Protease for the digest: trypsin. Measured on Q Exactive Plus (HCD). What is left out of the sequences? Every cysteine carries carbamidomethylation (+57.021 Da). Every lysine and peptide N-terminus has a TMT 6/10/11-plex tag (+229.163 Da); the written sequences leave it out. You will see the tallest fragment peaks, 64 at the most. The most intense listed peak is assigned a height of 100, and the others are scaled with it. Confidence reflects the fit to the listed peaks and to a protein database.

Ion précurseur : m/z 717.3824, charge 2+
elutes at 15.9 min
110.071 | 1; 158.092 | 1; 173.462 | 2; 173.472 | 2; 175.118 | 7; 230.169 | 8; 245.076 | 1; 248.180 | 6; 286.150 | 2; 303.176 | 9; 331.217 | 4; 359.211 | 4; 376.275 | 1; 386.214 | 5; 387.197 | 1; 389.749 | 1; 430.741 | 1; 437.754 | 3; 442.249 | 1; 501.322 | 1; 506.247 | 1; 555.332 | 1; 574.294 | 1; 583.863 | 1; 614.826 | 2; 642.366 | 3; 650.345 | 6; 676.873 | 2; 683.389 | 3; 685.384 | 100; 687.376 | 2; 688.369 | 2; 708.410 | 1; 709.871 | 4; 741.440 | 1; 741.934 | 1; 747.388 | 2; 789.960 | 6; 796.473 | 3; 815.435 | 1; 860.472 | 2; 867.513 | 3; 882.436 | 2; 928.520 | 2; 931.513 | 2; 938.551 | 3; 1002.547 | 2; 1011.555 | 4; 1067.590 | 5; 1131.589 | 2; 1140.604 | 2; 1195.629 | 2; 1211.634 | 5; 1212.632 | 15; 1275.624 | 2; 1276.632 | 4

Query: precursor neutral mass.
Mass (neutral) 1432.750 Da, computed as (m/z − 1.00728) × 2.

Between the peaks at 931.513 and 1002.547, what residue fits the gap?
A gap of 71.034 fits alanine (A), residue mass 71.037.

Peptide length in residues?
10 residues.

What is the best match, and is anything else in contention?
1. EM[+15.9949]LQLAAEQR - confident, 99%

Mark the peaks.
158.092 [y1-NH3], 175.118 [y1], 230.169 [intact tag], 286.150 [y2-NH3], 303.176 [y2], 331.217 [a1], 359.211 [b1], 442.249 [b2-CH4SO], 506.247 [b2], 555.332 [b3-CH4SO], 574.294 [y5], 683.389 [b4-CH4SO], 685.384 [parent-CH4SO++], 687.376 [y6], 747.388 [b4], 796.473 [b5-CH4SO], 815.435 [y7], 860.472 [b5], 867.513 [b6-CH4SO], 928.520 [y8], 931.513 [b6], 938.551 [b7-CH4SO], 1002.547 [b7], 1011.555 [y9-CH4SO], 1067.590 [b8-CH4SO], 1131.589 [b8]

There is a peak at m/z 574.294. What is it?
Identity of m/z 574.294: y5 - the last 5 residues (AAEQR), charge 1+.